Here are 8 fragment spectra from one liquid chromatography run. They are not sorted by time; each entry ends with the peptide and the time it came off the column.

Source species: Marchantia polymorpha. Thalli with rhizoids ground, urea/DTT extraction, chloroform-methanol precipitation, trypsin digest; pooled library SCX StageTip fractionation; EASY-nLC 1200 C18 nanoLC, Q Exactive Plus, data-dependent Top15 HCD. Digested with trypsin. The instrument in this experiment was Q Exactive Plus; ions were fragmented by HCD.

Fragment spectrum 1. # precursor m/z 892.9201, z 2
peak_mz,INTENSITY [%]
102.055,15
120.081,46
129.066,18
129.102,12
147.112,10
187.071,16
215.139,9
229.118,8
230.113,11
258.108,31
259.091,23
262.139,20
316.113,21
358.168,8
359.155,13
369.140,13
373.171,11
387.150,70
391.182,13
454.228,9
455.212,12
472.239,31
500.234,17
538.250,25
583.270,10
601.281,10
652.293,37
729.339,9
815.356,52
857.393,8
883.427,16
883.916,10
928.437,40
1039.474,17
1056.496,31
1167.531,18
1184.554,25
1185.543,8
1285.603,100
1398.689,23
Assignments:
147.112  y1 +K
262.139  y2 +D
391.182  y3 +E
538.250  y4 +F
652.293  y5 +N
815.356  y6 +Y
928.437  y7 +L
1056.496  y8 +Q
1184.554  y9 +Q
1285.603  y10 +T
1398.689  y11 +I
129.066  b2 +AG
258.108  b3 +E
387.150  b4 +E
500.234  b5 +I
601.281  b6 +T
729.339  b7 +Q
857.393  b8 +Q
129.102  y1-H2O
373.171  y3-H2O
1039.474  y8-NH3
1167.531  y9-NH3
369.140  b4-H2O
583.270  b6-H2O
230.113  a3
359.155  a4
472.239  a5
883.916  p-H2O(2+)
187.071  int GE
215.139  int IT
259.091  int EE
316.113  int GEE
358.168  int TQQ
102.055  imm. E
120.081  imm. F
Plausible peptides:
#1 AGEEITQQLYNFEDK - very high
RT (min): 79.7

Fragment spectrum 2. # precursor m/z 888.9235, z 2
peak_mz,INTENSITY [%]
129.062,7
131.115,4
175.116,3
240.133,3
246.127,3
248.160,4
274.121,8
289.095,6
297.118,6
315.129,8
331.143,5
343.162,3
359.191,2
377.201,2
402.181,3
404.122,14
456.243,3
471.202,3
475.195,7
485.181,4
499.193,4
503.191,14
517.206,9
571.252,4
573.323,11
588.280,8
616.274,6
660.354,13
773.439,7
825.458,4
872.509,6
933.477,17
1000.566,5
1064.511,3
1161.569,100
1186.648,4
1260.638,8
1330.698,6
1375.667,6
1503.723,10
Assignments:
175.116  y1 +R
933.477  y8
1064.511  y9 +M
1161.569  y10 +P
1260.638  y11 +V
1375.667  y12 +D
1503.723  y14 +GA
274.121  b2 +IC[Carbamidomethyl]
331.143  b3 +G
402.181  b4 +A
517.206  b5 +D
616.274  b6 +V
499.193  b5-H2O
246.127  a2
588.280  a6
289.095  int C[Carbamidomethyl]GA
343.162  int GADV
404.122  int C[Carbamidomethyl]GAD
Plausible peptides:
#1 IC[Carbamidomethyl]GADVPMPYAANLER - very high
RT (min): 79.3

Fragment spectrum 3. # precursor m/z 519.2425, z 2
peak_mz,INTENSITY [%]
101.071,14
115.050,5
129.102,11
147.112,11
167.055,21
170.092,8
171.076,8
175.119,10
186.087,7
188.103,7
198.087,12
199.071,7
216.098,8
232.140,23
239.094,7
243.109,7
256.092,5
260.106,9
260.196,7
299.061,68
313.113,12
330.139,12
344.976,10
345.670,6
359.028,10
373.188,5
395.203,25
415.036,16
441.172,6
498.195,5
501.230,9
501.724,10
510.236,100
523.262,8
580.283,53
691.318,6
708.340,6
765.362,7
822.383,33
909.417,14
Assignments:
175.119  y1 +R
232.140  y2 +G
395.203  y3 +Y
523.262  y4 +Q
580.283  y5 +G
708.340  y6 +Q
765.362  y7 +G
822.383  y8 +G
909.417  y9 +S
216.098  b2 +QS
330.139  b4 +GG
691.318  y6-NH3
198.087  b2-H2O
199.071  b2-NH3
256.092  b3-NH3
313.113  b4-NH3
441.172  b5-NH3
498.195  b6-NH3
101.071  a1
188.103  a2
510.236  p-H2O(2+)
115.050  int GG
186.087  int GQ
243.109  int GGQ
Plausible peptides:
#1 QSGGQGQYGR - very high
RT (min): 5.9

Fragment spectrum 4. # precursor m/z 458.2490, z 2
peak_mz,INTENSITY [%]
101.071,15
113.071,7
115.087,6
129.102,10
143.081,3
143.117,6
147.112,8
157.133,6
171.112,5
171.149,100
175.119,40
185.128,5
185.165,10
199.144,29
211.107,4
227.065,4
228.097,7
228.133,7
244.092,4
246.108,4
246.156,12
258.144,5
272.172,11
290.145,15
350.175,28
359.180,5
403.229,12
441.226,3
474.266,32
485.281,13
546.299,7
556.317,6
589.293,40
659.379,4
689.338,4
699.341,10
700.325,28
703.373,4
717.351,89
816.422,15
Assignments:
175.119  y1 +R
290.145  y2 +D
403.229  y3 +L
474.266  y4 +A
589.293  y5 +D
717.351  y6 +Q
359.180  y6(2+)
816.422  y7 +V
199.144  b2 +VV
699.341  y6-H2O
700.325  y6-NH3
350.175  y6-H2O(2+)
171.149  a2
157.133  int AL-CO
185.128  int AL
228.133  int VQ
244.092  int QD
101.071  imm. Q
Plausible peptides:
#1 VVQDALDR - very high
RT (min): 27.7

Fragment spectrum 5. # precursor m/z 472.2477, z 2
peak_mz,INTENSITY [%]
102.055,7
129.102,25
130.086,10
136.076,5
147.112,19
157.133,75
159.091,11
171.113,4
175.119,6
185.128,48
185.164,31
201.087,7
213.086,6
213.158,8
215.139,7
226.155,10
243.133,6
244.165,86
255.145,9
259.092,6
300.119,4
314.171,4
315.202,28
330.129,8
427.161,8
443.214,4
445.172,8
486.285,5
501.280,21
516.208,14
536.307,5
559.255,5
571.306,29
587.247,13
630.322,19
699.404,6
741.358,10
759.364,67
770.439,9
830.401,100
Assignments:
147.112  y1 +K
244.165  y2 +P
315.202  y3 +A
501.280  y4 +W
630.322  y5 +E
759.364  y6 +E
830.401  y7 +A
185.128  b2 +IA
314.171  b3 +E
443.214  b4 +E
129.102  y1-H2O
130.086  y1-NH3
226.155  y2-H2O
741.358  y6-H2O
157.133  a2
201.087  int AE
259.092  int EE
330.129  int AEE
427.161  int EEW-H2O
445.172  int EEW
516.208  int AEEW
102.055  imm. E
159.091  imm. W
Plausible peptides:
#1 IAEEWAPK - very high
RT (min): 44.2

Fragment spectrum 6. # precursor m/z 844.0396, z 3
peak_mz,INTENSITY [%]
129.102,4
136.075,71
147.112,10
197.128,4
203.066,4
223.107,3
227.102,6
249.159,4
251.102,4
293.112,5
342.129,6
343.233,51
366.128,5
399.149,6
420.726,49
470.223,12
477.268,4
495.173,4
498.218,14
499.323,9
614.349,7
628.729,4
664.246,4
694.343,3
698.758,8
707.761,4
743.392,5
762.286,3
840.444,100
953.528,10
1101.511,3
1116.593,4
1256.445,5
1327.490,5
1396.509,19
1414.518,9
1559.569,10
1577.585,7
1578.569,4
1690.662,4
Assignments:
147.112  y1 +K
343.233  y3 +PV
499.323  y5 +GV
614.349  y6 +D
743.392  y7 +E
840.444  y8 +P
420.726  y8(2+)
953.528  y9 +I
477.268  y9(2+)
1116.593  y10 +Y
203.066  b2 +SD
366.128  b3 +Y
495.173  b4 +E
1256.445  b10
628.729  b10(2+)
1327.490  b11 +A
664.246  b11(2+)
1414.518  b12 +S
707.761  b12(2+)
1577.585  b13 +Y
1690.662  b14 +I
129.102  y1-H2O
1396.509  b12-H2O
698.758  b12-H2O(2+)
1559.569  b13-H2O
197.128  int VP
223.107  int SY-CO
227.102  int PE
251.102  int SY
293.112  int YE
342.129  int PED
399.149  int PEDG
498.218  int PEDGV
136.075  imm. Y
Plausible peptides:
#1 SDYEFC[Carbamidomethyl]HTTDASYIPEDGVPVK - very high
RT (min): 76.1

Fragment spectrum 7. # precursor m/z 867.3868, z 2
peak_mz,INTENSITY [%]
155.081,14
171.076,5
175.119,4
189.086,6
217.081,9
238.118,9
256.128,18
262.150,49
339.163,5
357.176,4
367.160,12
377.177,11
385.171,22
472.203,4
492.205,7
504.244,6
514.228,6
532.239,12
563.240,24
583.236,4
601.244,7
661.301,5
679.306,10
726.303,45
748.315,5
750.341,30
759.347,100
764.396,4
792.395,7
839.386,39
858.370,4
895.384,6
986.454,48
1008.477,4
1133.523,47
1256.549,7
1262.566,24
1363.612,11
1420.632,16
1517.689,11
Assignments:
175.119  y1 +R
262.150  y2 +S
377.177  y3 +D
492.205  y4 +D
563.240  y5 +A
726.303  y6 +Y
839.386  y7 +L
986.454  y8 +F
1133.523  y9 +F
1262.566  y10 +E
1363.612  y11 +T
1420.632  y12 +G
1517.689  y13 +P
759.347  y13(2+)
217.081  b2 +TD
472.203  b5 +PGT
601.244  b6 +E
748.315  b7 +F
895.384  b8 +F
750.341  y13-H2O(2+)
583.236  b6-H2O
189.086  a2
155.081  int PG
238.118  int PGT-H2O
256.128  int PGT
385.171  int PGTE
532.239  int PGTEF
679.306  int PGTEFF
Plausible peptides:
#1 TDPGTEFFLYADDSR - very high
RT (min): 84.5

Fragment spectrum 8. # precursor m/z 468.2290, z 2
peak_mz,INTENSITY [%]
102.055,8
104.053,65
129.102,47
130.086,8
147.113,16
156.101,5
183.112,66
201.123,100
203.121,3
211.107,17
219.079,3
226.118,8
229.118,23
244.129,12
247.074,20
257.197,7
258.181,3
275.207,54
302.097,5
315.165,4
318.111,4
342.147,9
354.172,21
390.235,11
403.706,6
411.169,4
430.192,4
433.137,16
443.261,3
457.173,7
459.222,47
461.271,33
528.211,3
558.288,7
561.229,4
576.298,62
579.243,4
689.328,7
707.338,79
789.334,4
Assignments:
147.113  y1 +K
275.207  y2 +K
390.235  y3 +D
461.271  y4 +A
576.298  y5 +D
707.338  y6 +M
354.172  y6(2+)
403.706  y7(2+) +V
229.118  b2 +EV
129.102  y1-H2O
130.086  y1-NH3
257.197  y2-H2O
258.181  y2-NH3
443.261  y4-H2O
558.288  y5-H2O
689.328  y6-H2O
211.107  b2-H2O
342.147  b3-H2O
457.173  b4-H2O
528.211  b5-H2O
102.055  a1
201.123  a2
459.222  p-H2O(2+)
219.079  int MD-CO
244.129  int DK
247.074  int MD
302.097  int DAD
315.165  int ADK
318.111  int MDA
430.192  int DADK
433.137  int MDAD
104.053  imm. M
Plausible peptides:
#1 EVMDADKK - very high
RT (min): 5.7